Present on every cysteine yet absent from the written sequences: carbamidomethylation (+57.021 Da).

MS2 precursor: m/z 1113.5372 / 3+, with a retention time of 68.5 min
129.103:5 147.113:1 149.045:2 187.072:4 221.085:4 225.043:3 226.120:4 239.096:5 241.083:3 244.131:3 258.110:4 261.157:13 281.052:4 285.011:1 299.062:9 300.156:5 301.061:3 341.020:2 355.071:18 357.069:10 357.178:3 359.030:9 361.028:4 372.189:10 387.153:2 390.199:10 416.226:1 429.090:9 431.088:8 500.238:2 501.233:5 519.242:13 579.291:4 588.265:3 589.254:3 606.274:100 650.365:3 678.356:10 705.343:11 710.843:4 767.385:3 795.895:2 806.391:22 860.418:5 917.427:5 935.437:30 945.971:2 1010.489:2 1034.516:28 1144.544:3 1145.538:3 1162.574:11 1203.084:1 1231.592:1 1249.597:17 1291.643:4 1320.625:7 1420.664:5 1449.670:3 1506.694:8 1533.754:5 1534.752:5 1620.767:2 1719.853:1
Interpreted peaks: 606.274 = y5, 935.437 = y8, 1034.516 = b9, 806.391 = y7, 1249.597 = y11, 261.157 = y2, 519.242 = y4, 1162.574 = b10, 705.343 = y6, 390.199 = y3, 678.356 = b6, 372.189 = y3-H2O, 1506.694 = y14, 1320.625 = y12, 501.233 = y4-H2O, 129.103 = y1-H2O, 300.156 = internal-ELG, 917.427 = y8-H2O, 1420.664 = b12, 860.418 = b15++, 1534.752 = b13 isotope, 1533.754 = b13, 579.291 = b5, 258.110 = internal-EQ, 187.072 = internal-GE, 1291.643 = b11, 710.843 = b12++, 1145.538 = y10-H2O isotope, 588.265 = y5-H2O, 767.385 = b13++, 357.178 = internal-VEQ, 1449.670 = y13, 589.254 = y5-NH3, 1144.544 = y10-H2O, 650.365 = a6, 244.131 = y2-NH3, 387.153 = internal-QEE, 795.895 = b14++, 500.238 = internal-QEEL, 1231.592 = y11-H2O, 147.113 = y1, 416.226 = b4
Best hit: RGTTYVEQVQEELGELGEASQVETVSEENK (confidence 99%)
Modified residues: none
Formula: C139H224N38O57
Theoretical neutral mass: 3337.5798 Da
Error: +3.0 ppm
Share of listed intensity explained: 78%
Backbone bonds with an ion: 22 of 29
Organism: Homo sapiens
Observed mass: 3337.590 Da
Order not fixed by the main ion series: R1-T4, E7-V9, S20-V22

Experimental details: The sample is from Homo sapiens. Protease for the digest: trypsin. The experiment used HCD for fragmentation.